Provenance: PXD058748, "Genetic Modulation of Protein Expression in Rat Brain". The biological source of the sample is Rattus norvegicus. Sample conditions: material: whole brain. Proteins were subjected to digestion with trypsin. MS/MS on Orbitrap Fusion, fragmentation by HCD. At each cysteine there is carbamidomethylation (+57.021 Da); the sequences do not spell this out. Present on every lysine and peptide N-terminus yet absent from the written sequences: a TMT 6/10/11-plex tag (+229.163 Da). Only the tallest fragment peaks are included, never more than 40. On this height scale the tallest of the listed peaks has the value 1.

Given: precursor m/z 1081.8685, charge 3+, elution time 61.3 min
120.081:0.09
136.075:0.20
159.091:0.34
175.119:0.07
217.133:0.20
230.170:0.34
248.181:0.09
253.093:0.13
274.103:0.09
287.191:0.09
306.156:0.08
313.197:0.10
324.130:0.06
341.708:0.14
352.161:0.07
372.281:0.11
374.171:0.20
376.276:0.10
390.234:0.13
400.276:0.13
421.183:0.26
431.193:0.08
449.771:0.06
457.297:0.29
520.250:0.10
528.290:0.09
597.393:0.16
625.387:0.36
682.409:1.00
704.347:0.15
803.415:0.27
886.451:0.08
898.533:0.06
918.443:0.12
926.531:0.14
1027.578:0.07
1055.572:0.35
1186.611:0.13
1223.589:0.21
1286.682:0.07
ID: GLGPAGPFEMVYWTGDIPAHDVWQQSR
Probability correct: 99%
Could also be: nothing close
Modified residues: only the fixed ones
Calculated monoisotopic mass: 3242.5810 Da
Precursor mass error: +0.8 ppm
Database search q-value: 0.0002
Species: Rattus norvegicus
Precursor neutral mass: 3242.584 Da
Residues whose order the peaks leave open: P4-A5, P7-F8, V11-I17, P18-H20, W23-S26
Interpreted peaks: 682.409: b6+; 625.387: b5+; 1055.572: b9+; 159.091: imm W; 230.170: whole tag; 457.297: b3+; 803.415: y6+; 421.183: internal-PAHD; 1223.589: y10+; 136.075: imm Y; 374.171: internal-PFE; 597.393: a5+; 704.347: y5+; 926.531: b8+; 1186.611: b10+; 253.093: internal-HD; 400.276: b2+; 918.443: y7+; 372.281: a2+; 520.250: internal-PAHDV; 287.191: b1+; 120.081: imm F; 274.103: internal-TGD; 306.156: internal-PAH; 431.193: internal-GPFE; 352.161: internal-HDV; 175.119: y1+; 1027.578: a9+; 324.130: internal-AHD; 898.533: a8+